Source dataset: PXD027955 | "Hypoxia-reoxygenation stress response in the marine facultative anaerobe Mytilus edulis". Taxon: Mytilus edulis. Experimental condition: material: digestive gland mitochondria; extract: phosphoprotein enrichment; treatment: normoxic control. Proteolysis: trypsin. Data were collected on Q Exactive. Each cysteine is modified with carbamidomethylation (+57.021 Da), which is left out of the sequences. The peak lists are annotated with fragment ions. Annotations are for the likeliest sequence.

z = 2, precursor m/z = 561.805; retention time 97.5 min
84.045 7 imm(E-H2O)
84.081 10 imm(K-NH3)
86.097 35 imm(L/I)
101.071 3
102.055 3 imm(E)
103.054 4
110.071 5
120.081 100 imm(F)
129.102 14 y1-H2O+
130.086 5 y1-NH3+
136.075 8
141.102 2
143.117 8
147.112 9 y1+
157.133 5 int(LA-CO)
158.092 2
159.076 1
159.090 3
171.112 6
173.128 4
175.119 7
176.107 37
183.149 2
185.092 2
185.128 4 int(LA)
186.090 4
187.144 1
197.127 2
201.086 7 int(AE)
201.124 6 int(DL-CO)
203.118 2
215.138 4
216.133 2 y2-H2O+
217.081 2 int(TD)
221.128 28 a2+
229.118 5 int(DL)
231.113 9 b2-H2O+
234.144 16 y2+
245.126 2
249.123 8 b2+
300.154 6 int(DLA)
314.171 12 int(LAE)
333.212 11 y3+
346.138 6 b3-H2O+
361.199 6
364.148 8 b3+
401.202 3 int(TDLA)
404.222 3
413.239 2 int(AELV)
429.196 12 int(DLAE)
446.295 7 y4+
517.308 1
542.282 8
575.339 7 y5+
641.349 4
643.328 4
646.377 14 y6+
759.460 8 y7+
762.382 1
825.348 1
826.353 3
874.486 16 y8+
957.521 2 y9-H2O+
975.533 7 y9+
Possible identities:
1. FTDLAELVSK [confident]
Share of listed intensity explained: 74%
Backbone bonds with an ion: 9 of 9
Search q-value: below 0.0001
Source protein: NTE (MEDL_19527, A0A8S3R928)
Location: 998-1007
Observed mass: 1121.595 Da
Order not fixed by the main ion series: none